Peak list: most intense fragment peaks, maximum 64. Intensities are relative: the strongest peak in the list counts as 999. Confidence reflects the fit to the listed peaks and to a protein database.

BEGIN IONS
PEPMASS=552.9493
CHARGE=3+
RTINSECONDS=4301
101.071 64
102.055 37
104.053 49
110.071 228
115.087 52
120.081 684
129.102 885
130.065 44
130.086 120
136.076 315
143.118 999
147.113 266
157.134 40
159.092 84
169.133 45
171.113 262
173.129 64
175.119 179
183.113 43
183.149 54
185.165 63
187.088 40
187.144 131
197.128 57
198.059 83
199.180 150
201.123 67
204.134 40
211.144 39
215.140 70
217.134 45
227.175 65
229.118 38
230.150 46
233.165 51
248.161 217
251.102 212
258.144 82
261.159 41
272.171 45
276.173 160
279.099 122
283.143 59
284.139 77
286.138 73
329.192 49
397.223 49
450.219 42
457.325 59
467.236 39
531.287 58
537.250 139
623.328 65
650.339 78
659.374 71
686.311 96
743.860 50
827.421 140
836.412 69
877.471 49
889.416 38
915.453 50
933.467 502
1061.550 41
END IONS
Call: GLDYFKPWLSSDTK (secure, 99%)
Modifications: none; Formula: C78H113N17O23; Calculated monoisotopic mass: 1655.8195 Da; Precursor error: +3.9 ppm; Share of listed intensity explained: 71%; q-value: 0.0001; Protein match: Cytoplasmic dynein 2 heavy chain 1 (DYNC2H1, Q8NCM8); Position in protein: 2271-2284; Protein's organism: Homo sapiens; Observed mass: 1655.826 Da
Ions assigned: imm(F) = 120.081; y1-H2O+ = 129.102; y1-NH3+ = 130.086; imm(Y) = 136.076; a2+ = 143.118; y1+ = 147.113; imm(W) = 159.092; b2+ = 171.113; internal-LS-CO = 173.129; internal-LS-H2O = 183.113; internal-LS = 201.123; internal-LD = 229.118; y2-H2O+ = 230.150; y2+ = 248.161; internal-DY-CO = 251.102; a3+ = 258.144; internal-DY = 279.099; internal-PW = 284.139; b3+ = 286.138; internal-PWL = 397.223; y4+ = 450.219; y8++ = 467.236; y9++ = 531.287; y5+ = 537.250; y6+ = 650.339; internal-PWLSSD = 686.311; y12++ = 743.860; y7+ = 836.412; y8-H2O+ = 915.453; y8+ = 933.467; y9+ = 1061.550

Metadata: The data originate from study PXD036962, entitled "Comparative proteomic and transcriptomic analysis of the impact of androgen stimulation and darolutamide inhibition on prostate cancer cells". Sample source (organism): Homo sapiens. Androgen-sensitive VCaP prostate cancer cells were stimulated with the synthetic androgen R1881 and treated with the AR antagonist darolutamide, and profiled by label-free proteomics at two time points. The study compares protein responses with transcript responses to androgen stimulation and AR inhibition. Proteolytic enzyme: trypsin. Fragmentation: HCD; instrument: Q Exactive Plus.